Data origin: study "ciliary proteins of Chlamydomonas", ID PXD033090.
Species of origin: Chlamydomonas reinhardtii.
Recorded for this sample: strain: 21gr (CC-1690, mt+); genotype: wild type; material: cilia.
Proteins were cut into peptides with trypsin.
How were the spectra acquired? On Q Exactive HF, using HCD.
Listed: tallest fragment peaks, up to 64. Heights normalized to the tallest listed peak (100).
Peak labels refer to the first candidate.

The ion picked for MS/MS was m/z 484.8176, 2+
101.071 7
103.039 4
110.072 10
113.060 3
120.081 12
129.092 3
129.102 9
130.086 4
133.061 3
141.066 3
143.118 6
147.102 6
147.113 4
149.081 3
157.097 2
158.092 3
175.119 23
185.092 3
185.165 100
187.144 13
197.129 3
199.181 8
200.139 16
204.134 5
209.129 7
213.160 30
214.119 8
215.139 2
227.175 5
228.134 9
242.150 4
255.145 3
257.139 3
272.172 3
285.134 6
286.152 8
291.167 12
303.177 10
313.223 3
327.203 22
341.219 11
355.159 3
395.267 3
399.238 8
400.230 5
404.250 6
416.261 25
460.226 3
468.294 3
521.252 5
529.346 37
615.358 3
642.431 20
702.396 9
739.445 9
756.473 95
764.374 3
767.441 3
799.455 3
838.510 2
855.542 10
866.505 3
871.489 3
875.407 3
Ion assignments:
175.119	y1
303.177	y2
416.261	y3
529.346	y4
642.431	y5
756.473	y6
855.542	y7
213.160	b2
327.203	b3
158.092	y1-NH3
286.152	y2-NH3
399.238	y3-NH3
739.445	y6-NH3
838.510	y7-NH3
185.165	a2
199.181	int LL-CO
200.139	int NL-CO
214.119	int VN
227.175	int LL
228.134	int NL
242.150	int LQ
341.219	int NLL
101.071	Imm-Q
Call: LVNLLLQR
Confidence: 99%
Formula: C44H81N13O11
Precursor mass error: +2.9 ppm
Matched intensity: 71%
Cleavages seen: 7 of 7
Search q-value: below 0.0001
Source protein: Uncharacterized protein (CHLRE_04g217908v5, A0A2K3DTD6)
Species: Chlamydomonas reinhardtii
Neutral mass: 967.621 Da